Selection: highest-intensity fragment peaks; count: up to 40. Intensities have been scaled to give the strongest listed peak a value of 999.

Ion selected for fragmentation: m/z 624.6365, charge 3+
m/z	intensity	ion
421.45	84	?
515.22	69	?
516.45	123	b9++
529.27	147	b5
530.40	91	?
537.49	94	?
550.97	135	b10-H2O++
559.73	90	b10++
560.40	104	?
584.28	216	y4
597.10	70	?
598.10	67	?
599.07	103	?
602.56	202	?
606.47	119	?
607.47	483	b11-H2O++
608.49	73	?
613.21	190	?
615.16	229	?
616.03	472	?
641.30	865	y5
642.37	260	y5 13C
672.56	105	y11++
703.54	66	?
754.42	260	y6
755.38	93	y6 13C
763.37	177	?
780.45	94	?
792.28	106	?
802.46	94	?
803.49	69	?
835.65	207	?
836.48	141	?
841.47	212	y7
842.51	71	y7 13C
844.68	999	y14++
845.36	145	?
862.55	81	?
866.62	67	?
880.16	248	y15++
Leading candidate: LAESKPYNQSIGYMDR (high, 99%)
Modified residues: none | Chemical formula: C81H126N22O27S | Calculated mass: 1870.8883 Da | Bonds covered: 7 of 15 | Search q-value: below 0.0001 | Order not shown by the fragments: E3-K5, P6-Q9, Y13-R16

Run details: Organisms in this study: Bathymodiolus thermophilus and Bathymodiolus azoricus. Sample conditions: material: gill tissue. Protein digestion was performed with trypsin. Fragments were measured at unit resolution, so match them within 0.5 m/z.